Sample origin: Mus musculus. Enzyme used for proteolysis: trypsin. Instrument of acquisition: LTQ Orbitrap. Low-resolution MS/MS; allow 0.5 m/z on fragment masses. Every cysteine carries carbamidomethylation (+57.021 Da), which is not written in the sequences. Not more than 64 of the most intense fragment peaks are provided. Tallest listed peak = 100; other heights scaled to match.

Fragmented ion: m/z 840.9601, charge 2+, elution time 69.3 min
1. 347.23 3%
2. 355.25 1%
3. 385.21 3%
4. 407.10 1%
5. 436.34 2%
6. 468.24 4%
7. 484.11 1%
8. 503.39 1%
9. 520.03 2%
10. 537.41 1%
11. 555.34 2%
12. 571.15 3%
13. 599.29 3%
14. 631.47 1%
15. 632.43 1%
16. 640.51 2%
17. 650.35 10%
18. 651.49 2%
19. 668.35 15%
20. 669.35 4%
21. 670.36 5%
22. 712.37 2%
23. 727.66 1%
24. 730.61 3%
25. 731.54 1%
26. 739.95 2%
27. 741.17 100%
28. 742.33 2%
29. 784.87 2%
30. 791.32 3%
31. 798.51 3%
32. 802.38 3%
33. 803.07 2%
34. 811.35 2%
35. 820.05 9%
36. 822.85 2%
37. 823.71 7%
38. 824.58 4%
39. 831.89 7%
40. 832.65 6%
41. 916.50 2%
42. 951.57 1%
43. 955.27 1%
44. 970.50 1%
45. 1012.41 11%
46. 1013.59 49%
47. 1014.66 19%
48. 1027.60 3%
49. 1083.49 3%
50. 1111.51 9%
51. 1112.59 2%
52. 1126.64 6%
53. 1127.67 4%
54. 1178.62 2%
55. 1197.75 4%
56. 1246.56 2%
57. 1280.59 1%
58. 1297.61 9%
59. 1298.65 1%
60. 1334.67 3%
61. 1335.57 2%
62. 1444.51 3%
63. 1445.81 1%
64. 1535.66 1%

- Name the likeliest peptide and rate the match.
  {"LSPGEALPSVVQGVAEK": "confident"}

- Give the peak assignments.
  y3 at 347.23 | b4 at 355.25 | b6 at 555.34 | y12++ at 599.29 | a7 at 640.51 | b7-H2O at 650.35 | b7-H2O iso1 at 651.49 | b7 at 668.35 | b7 iso1 at 669.35 | y7 at 730.61 | y7 iso1 at 731.54 | y15++ at 741.17 | p-H2O++ at 831.89 | b10 at 951.57 | y10 at 1013.59 | y10 iso1 at 1014.66 | y11 at 1126.64 | y11 iso1 at 1127.67 | b12 at 1178.62 | y12 at 1197.75 | b14 at 1334.67 | b14 iso1 at 1335.57

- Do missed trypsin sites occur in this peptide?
  No missed sites.

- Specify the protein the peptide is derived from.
  Tensin-2 (Tns2, Q8CGB6), residues 940 to 956.

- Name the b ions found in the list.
  b4, b6, b7, b10, b12 and b14.